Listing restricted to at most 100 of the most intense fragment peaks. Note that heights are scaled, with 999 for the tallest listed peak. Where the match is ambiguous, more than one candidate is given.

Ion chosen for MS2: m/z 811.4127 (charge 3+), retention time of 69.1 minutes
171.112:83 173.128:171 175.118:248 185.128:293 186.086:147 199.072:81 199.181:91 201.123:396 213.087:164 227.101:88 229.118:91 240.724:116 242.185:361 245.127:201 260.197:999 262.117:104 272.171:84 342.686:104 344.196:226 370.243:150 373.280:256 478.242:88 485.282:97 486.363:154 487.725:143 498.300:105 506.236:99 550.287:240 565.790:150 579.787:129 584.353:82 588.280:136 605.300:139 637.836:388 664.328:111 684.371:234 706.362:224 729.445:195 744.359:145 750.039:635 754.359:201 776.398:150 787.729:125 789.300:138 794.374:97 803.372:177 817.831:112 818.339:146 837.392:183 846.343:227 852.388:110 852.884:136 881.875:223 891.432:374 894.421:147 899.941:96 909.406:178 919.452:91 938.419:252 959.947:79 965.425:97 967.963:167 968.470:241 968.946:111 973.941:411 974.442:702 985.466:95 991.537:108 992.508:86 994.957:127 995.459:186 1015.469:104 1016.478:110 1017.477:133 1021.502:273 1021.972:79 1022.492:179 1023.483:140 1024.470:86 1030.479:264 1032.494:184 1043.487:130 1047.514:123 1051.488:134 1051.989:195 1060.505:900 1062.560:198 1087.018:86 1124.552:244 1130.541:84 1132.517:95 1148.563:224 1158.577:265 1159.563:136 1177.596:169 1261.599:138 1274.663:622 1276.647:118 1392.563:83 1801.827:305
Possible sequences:
1. ALKGQFNFDHPDAFDNELILK - 99%
Error: -0.4 ppm
Intensity explained: 50%
Source protein: Uridine-cytidine kinase 2 (UCK2, Q9BZX2)
Residues whose order the peaks leave open: N7-D9, D12-A13, F14-D15, L20-K21
Explained peaks:
* 260.197 = y2
* 1060.505 = y18++
* 974.442 = b17++ iso1
* 750.039 = y19+++
* 1274.663 = y11
* 973.941 = b17++
* 637.836 = y11++
* 242.185 = y2-H2O
* 185.128 = b2
* 1021.502 = b9
* 1158.577 = b10
* 1030.479 = b18++
* 373.280 = y3
* 1124.552 = y19++
* 968.470 = y16++ iso1
* 706.362 = y12++
* 729.445 = y6
* 1051.989 = y18-NH3++
* 909.406 = b16++
* 1177.596 = y10
* 967.963 = y16++
* 486.363 = y4
* 370.243 = b4
* 894.421 = y15++
* 1023.483 = y17-NH3++
* 852.884 = b15++ iso1
* 1051.488 = y18-H2O++
* 579.787 = b10++
* 787.729 = y20+++
* 852.388 = b15++
* 991.537 = y8
* 498.300 = b5
* 965.425 = b17-NH3++
* 1087.018 = b19++
* 1021.972 = b18-NH3++

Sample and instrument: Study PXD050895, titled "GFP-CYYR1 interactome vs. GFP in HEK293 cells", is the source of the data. The analysed material came from Homo sapiens. Experimental condition: strain: HEK293; material: cell lysate; extract: GFP-Trap affinity pull-down. The protease used was trypsin. Recorded with HCD fragmentation (instrument: Q Exactive HF-X).